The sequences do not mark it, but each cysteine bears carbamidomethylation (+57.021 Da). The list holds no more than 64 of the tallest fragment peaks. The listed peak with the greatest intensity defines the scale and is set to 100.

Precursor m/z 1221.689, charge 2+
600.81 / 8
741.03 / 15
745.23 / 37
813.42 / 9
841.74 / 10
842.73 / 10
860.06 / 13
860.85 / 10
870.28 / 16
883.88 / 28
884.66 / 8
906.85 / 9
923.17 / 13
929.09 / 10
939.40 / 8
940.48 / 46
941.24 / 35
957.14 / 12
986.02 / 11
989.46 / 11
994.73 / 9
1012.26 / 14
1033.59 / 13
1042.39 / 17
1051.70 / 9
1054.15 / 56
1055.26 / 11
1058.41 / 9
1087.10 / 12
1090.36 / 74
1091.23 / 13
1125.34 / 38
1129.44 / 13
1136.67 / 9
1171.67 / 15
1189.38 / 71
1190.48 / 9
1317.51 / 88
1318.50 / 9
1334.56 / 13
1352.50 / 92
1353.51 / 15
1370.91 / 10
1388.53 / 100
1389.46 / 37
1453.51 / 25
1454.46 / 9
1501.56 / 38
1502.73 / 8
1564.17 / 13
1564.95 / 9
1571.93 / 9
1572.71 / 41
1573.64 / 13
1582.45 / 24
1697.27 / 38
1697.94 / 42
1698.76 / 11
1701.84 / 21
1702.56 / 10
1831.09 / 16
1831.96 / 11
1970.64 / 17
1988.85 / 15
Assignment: AVVALSAEEAIAKVTEDCILVLK [99%]
Molecular formula: C108H188N26O35S
Bond coverage: 14 of 22
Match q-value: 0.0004
Species: Trichococcus patagoniensis
Measured neutral mass: 2441.363 Da
Fragment ions:
y6 745.23
y7 +D 860.06
y8 +E 989.46
y9 +T 1090.36
y10 +V 1189.38
y11 +K 1317.51
y12 +A 1388.53
y13 +I 1501.56
y14 +A 1572.71
y15 +E 1701.84
y18 +SAE 1988.85
y18²⁺ 994.73
y20²⁺ +AL 1087.10
y21²⁺ +V 1136.67
b8 741.03
b9 +E 870.28
b11 +AI 1054.15
b12 +A 1125.34
b14 +KV 1352.50
b15 +T 1453.51
b16 +E 1582.45
b19 +DCI 1970.64
b10-H2O 923.17
b14-H2O 1334.56
b19²⁺ or y18-H2O²⁺ 986.02
b20²⁺ or y19-H2O²⁺ 1042.39
b11 iso1 1055.26
y9 iso1 1091.23
y10 iso1 1190.48
y11 iso1 1318.50
b14 iso1 1353.51
y12 iso1 1389.46
b15 iso1 1454.46
y13 iso1 1502.73
y14 iso1 1573.64

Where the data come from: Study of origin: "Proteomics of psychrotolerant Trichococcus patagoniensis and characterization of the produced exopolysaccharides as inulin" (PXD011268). Taxon: Trichococcus patagoniensis. Sample details: strain: DSM 18806T; material: cells; treatment: growth at 30 °C; extract: French press lysate, in-gel tryptic digest; fraction: gel slice b. The proteins underwent trypsin digestion. The peptide ions were fragmented by CID; the mass spectrometer was LTQ Orbitrap. Fragments were measured at unit resolution, so match them within 0.5 m/z.